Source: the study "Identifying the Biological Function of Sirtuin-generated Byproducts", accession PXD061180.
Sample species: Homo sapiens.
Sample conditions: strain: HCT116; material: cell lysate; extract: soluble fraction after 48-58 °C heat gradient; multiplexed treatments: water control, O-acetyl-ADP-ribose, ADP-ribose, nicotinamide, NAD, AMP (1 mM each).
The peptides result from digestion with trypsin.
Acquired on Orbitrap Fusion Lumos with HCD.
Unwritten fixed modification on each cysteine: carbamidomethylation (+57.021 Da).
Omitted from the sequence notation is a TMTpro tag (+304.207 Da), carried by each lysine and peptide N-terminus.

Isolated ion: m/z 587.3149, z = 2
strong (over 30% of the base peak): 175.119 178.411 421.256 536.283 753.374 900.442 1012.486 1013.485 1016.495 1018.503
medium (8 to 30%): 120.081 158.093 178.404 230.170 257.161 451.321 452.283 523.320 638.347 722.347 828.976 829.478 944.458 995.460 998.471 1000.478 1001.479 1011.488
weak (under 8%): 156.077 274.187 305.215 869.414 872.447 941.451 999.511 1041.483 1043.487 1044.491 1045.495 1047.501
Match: FADDFVR [firm]
Formula: C48[13C]7H81N11[15N]2O15; Calculated monoisotopic mass: 1172.6151 Da; Precursor mass error: +0.2 ppm; Explained intensity: 47%; Bond coverage: 6 of 6; Order not shown by the fragments: none
Annotation: 175.119 (y1); 274.187 (y2); 421.256 (y3); 536.283 (y4); 722.347 (y6); 452.283 (b1); 523.320 (b2); 638.347 (b3); 753.374 (b4); 900.442 (b5); 999.511 (b6); 158.093 (y1-NH3); 257.161 (y2-NH3); 872.447 (a5); 120.081 (F immonium); 305.215 (cleaved tag)